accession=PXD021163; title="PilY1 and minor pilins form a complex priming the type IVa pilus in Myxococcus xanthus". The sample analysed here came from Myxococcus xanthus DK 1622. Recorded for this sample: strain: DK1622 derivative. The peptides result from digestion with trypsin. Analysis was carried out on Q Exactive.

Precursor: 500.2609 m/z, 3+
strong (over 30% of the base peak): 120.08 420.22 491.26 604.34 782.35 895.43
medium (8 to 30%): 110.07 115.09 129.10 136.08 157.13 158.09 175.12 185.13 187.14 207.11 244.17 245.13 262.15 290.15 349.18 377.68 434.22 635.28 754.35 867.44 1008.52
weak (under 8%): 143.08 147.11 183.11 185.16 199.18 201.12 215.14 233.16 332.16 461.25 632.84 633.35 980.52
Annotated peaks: 175.12 [y1 +R] | 262.15 [y2 +S] | 349.18 [y3 +S] | 420.22 [y4 +A] | 491.26 [y5 +A] | 604.34 [y6 +L] | 632.84 [y11²⁺] | 635.28 [b5] | 782.35 [b6 +F] | 895.43 [b7 +L] | 1008.52 [b8 +L] | 158.09 [y1-NH3] | 245.13 [y2-NH3] | 332.16 [y3-NH3] | 207.11 [a2] | 754.35 [a6] | 867.44 [a7] | 980.52 [a8] | 115.09 [internal-AA-CO] | 143.08 [internal-AA] | 157.13 [internal-LA-CO] | 185.13 [internal-LA] | 120.08 [imm. F]
Shortlist: {"SFDREFLLAASSR": "secure, 99%"}
PTMs: none
Chemical formula: C66H103N19O21
Error: +2.2 ppm
Explained intensity: 75%
Bonds covered: 9 of 12
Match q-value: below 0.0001
Protein match: Dipeptidyl-peptidase (MXAN_2498, Q1D9F6)
Neutral mass: 1497.761 Da
Residues whose order the peaks leave open: S1-F2, D3-E5